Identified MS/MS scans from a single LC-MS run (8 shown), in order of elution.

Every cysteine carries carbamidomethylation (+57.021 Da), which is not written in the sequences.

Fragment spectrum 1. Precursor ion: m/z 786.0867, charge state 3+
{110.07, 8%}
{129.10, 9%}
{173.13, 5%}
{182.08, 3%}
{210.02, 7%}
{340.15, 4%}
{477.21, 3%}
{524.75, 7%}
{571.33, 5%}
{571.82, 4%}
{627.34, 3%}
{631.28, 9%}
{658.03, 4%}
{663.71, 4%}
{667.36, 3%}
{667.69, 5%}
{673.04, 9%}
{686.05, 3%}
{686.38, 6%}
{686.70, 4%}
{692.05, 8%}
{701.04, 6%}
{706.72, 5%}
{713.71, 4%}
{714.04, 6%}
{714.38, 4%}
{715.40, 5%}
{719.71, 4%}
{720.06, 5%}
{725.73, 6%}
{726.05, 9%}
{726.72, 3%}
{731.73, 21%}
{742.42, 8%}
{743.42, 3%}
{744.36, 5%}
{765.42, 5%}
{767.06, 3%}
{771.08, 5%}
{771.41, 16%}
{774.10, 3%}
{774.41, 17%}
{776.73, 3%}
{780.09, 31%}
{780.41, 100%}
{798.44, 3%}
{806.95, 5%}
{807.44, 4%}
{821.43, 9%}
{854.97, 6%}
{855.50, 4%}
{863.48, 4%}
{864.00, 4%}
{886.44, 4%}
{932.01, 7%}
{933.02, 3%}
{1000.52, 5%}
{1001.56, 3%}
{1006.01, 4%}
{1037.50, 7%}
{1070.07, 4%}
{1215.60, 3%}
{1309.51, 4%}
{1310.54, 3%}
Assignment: SLKTREGNVRVSRELPGHTGY
Confidence in the match: 0.90
Mods: none
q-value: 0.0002
Taxon: Homo sapiens
Measured neutral mass: 2355.238 Da
Peak annotations:
y1	182.08
y3	340.15
y4	477.21
y6	631.28
y7	744.36
y11	1215.60
y15^2	821.43
b6	715.40
b10^2	571.33
b13^2	742.42
b14^2	806.95
b15^2	863.48
y18-NH3^2	1006.01
y19-NH3^2	1070.07
b14-NH3^2	798.44
b15-NH3^2	854.97
b17-NH3^2	932.01
b18-NH3^2	1000.52
a2	173.13
precursor-H2O^3	780.09
precursor-NH3^3	780.41
immonium H	110.07

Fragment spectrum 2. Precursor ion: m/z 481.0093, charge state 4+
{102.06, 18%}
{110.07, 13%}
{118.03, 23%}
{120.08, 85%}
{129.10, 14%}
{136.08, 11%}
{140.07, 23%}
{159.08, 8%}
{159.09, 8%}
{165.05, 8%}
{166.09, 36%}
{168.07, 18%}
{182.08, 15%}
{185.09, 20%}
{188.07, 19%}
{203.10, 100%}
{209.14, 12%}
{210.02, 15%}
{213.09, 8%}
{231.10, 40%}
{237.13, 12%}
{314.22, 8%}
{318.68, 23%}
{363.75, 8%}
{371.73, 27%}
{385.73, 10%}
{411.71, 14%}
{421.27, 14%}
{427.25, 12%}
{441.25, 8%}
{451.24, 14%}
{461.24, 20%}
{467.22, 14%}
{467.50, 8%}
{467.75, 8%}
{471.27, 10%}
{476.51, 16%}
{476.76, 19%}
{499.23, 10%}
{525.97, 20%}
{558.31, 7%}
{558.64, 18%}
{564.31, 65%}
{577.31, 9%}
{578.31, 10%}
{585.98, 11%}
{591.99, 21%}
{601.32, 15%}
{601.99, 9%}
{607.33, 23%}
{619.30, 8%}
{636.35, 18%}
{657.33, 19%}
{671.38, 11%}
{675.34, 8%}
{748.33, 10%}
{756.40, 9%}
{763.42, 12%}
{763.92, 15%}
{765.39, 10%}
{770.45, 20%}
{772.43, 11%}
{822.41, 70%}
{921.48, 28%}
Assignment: TEDSKRIAVVGEGREKF
Confidence in the match: 0.99
Mods: none
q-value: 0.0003
Taxon: Homo sapiens
Measured neutral mass: 1920.008 Da
Peak annotations:
y1	166.09
y5	636.35
y5^2	318.68
y6	765.39
y7	822.41
y7^2	411.71
y8	921.48
y8^2	461.24
y14^3	525.97
y15^3	564.31
y16^3	607.33
b2	231.10
b8^2	451.24
b16^3	585.98
b2-H2O	213.09
a2	203.10
precursor-H2O^4	476.51
precursor-NH3^4	476.76
int(GREK)	471.27
immonium E	102.06
immonium F	120.08

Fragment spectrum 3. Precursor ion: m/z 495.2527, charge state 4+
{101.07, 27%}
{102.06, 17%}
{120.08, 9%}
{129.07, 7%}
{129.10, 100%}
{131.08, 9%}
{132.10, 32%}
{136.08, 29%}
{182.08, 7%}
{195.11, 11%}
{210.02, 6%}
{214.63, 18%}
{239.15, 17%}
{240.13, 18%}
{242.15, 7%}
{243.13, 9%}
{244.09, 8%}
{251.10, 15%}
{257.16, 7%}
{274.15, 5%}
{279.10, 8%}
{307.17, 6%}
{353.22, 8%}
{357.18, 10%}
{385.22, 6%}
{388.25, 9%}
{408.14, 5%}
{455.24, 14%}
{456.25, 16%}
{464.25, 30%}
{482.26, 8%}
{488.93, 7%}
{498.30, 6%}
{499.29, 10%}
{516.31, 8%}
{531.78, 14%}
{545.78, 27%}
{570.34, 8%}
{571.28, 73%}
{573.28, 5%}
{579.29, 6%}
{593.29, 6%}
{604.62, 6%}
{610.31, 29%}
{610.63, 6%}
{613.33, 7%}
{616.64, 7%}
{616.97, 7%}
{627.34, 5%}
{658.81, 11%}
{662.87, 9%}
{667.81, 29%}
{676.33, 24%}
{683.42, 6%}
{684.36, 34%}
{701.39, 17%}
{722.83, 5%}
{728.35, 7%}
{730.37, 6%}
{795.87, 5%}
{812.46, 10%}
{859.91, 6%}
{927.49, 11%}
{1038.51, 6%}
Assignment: AREVDLKDYEDQQKQL
Confidence in the match: 0.99
Mods: none
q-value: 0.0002
Taxon: Homo sapiens
Measured neutral mass: 1976.982 Da
Peak annotations:
y1	132.10
y3	388.25
y4	516.31
b3	357.18
b4	456.25
b5	571.28
b6	684.36
b7	812.46
b8	927.49
b8^2	464.25
b9^2	545.78
b10^2	610.31
b11^2	667.81
b13^2	795.87
b14^2	859.91
y2-H2O	242.15
y2-NH3	243.13
y4-H2O	498.30
y5-NH3	627.34
b8-H2O^2	455.24
b11-H2O^2	658.81
b12-H2O^2	722.83
int(DQ)	244.09
int(DY-CO)	251.10
int(QK)	257.16
int(DY)	279.10
int(REV)	385.22
int(DYE)	408.14
immonium Q	101.07
immonium E	102.06
immonium Y	136.08

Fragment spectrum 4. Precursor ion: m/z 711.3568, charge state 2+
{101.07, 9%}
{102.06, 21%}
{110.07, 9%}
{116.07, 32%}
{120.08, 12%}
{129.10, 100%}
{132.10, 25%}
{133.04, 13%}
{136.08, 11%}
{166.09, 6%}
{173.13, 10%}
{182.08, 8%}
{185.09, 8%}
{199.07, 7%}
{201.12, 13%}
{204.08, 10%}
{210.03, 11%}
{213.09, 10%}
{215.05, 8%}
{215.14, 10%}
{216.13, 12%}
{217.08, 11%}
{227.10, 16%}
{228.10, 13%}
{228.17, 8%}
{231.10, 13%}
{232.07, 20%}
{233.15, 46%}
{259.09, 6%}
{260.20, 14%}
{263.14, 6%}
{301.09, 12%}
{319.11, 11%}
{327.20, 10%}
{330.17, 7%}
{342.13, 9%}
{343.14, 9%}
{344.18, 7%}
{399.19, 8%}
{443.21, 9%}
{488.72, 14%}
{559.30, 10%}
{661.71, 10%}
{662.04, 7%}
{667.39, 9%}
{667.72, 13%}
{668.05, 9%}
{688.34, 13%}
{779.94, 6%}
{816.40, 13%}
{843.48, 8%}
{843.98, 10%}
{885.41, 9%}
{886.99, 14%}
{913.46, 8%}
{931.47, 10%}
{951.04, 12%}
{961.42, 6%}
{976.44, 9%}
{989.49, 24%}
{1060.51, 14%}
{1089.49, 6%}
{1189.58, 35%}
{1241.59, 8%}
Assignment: VKGLSEDTTEETL
Confidence in the match: 0.90
Mods: none
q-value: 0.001
Taxon: Homo sapiens
Measured neutral mass: 1420.699 Da
Peak annotations:
y1	132.10
y2	233.15
b2	228.17
b9	931.47
b10	1060.51
y2-H2O	215.14
y3-H2O	344.18
b9-H2O	913.46
immonium E	102.06

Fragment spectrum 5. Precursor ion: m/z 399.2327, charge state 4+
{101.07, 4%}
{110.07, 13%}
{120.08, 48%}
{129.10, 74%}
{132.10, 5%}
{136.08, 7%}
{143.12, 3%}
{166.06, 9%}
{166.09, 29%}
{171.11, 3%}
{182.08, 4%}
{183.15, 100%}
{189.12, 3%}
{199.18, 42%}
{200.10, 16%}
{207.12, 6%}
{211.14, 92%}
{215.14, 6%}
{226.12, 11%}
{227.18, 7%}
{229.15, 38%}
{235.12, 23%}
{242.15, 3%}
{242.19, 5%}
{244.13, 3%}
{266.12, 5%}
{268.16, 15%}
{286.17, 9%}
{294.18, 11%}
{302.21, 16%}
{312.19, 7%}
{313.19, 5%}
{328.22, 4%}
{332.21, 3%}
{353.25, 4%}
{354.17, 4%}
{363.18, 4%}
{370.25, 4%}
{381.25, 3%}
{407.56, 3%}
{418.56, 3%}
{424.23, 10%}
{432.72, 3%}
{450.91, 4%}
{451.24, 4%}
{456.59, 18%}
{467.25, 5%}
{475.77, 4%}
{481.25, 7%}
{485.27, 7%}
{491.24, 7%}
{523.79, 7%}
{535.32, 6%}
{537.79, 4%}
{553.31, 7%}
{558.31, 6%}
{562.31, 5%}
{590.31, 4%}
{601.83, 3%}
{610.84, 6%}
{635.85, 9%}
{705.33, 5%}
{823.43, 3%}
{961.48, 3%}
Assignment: ILPHQQVDKGAIKF
Confidence in the match: 0.90
Mods: none
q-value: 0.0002
Measured neutral mass: 1592.902 Da
Peak annotations:
y1	166.09
y2	294.18
y5	535.32
y5^2	268.16
y6^2	332.21
y11^2	635.85
y11^3	424.23
y12^3	456.59
b2	227.18
y10-H2O^2	558.31
b5-H2O^2	286.17
a2	199.18
int(GAI)	242.15
int(PHQ)	363.18
int(KGAI)	370.25
int(PHQQ)	491.24
int(PHQQV)	590.31
int(PHQQVD)	705.33
immonium Q	101.07
immonium H	110.07
immonium F	120.08

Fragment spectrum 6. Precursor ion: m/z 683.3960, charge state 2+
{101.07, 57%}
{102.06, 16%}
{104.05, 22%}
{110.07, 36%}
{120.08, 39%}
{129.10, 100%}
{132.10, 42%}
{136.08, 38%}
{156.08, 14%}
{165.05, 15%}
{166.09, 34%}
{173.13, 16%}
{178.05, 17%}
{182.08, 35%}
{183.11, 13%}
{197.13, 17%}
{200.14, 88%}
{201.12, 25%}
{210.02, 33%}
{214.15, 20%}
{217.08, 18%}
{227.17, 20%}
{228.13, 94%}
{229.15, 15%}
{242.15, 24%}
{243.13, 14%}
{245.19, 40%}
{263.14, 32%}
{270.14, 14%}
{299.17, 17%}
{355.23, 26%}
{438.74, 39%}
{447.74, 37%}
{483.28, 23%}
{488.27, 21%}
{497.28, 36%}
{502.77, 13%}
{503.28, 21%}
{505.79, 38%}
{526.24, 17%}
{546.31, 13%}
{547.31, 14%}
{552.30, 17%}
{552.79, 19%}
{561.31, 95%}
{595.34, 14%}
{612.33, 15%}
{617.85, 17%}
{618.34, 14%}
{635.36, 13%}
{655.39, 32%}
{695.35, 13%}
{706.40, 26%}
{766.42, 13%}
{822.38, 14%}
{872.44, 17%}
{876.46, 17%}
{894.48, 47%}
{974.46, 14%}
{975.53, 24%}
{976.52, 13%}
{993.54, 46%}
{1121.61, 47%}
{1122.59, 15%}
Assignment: NLAKHAASTVQIL
Confidence in the match: 0.99
Mods: none
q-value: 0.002
Taxon: Homo sapiens
Measured neutral mass: 1364.777 Da
Peak annotations:
y1	132.10
y2	245.19
b2	228.13
b3	299.17
b6	635.36
b7	706.40
b9	894.48
b9^2	447.74
b10	993.54
b10^2	497.28
b11	1121.61
b11^2	561.31
b12^2	617.85
y2-H2O	227.17
y3-H2O	355.23
b5-H2O	546.31
b6-NH3	618.34
b9-H2O^2	438.74
b10-H2O	975.53
b10-NH3	976.52
b10-H2O^2	488.27
b11-H2O^2	552.30
b11-NH3^2	552.79
a2	200.14
int(TV-CO)	173.13
int(TV-H2O)	183.11
int(TV)	201.12
int(QI-CO)	214.15
int(QI)	242.15
immonium Q	101.07
immonium H	110.07

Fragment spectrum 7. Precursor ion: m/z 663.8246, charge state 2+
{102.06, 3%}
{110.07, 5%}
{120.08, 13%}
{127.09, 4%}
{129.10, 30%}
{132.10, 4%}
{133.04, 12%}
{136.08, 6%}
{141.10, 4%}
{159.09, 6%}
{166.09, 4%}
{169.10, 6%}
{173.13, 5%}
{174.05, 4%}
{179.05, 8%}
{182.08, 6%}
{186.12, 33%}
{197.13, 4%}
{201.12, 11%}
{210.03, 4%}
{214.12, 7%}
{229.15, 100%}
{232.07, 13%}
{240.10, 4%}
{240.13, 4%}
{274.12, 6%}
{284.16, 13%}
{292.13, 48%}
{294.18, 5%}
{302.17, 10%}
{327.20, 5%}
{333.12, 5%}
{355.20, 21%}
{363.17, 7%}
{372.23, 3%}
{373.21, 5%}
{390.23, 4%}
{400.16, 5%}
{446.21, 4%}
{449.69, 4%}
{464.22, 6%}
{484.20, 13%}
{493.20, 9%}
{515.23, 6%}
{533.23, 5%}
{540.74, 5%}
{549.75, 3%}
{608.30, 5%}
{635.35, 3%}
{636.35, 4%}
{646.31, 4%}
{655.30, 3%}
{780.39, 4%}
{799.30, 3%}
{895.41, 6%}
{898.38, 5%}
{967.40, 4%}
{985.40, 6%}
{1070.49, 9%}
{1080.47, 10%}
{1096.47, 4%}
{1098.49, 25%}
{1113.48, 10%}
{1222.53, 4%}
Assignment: KCEEHDVSLPL
Confidence in the match: 0.90
Mods: only the fixed ones
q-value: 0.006
Taxon: Homo sapiens
Measured neutral mass: 1325.635 Da
Peak annotations:
y1	132.10
y2	229.15
b6	799.30
b6^2	400.16
b7	898.38
b7^2	449.69
b8	985.40
b8^2	493.20
b9	1098.49
b9^2	549.75
b8-H2O	967.40
b8-H2O^2	484.20
b9-H2O	1080.47
b9-H2O^2	540.74
a9	1070.49
precursor-NH3^2	655.30
immonium E	102.06
immonium H	110.07
immonium C(cam)	133.04

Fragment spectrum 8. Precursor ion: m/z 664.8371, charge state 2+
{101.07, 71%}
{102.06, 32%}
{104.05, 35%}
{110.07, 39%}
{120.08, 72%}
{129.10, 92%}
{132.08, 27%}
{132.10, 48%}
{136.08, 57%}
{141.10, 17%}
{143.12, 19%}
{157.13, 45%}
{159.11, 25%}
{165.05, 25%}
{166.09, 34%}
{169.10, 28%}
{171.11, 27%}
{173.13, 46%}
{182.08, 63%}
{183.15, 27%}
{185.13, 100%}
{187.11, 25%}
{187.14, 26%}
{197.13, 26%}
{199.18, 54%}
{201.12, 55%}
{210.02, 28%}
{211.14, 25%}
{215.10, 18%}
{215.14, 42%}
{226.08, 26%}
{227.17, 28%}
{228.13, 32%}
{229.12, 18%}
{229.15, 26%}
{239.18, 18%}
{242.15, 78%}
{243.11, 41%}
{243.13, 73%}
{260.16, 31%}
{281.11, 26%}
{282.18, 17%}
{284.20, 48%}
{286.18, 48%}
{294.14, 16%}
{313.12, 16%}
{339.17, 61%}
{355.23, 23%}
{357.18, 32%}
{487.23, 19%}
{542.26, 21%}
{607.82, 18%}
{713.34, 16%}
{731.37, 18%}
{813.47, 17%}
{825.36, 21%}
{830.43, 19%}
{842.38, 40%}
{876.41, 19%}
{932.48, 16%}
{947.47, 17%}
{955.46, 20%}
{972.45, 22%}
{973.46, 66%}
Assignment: LAVANDEELNQL
Confidence in the match: 0.99
Mods: none
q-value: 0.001
Measured neutral mass: 1327.660 Da
Peak annotations:
y1	132.10
y2	260.16
b2	185.13
b3	284.20
b4	355.23
b7	713.34
b8	842.38
b9	955.46
y2-H2O	242.15
y2-NH3	243.13
y3-NH3	357.18
b8-NH3	825.36
a2	157.13
immonium Q	101.07
immonium E	102.06

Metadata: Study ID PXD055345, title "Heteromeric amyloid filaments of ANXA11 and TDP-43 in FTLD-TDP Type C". Sample: Homo sapiens. Recorded for this sample: material: prefrontal cortex, sarkosyl-insoluble filament extract; clinical group: FTLD-TDP type C; extract: sarkosyl-insoluble, chymotrypsin digest; fraction: 1. The proteins underwent chymotrypsin digestion. Run on Q Exactive Plus, fragmented with HCD.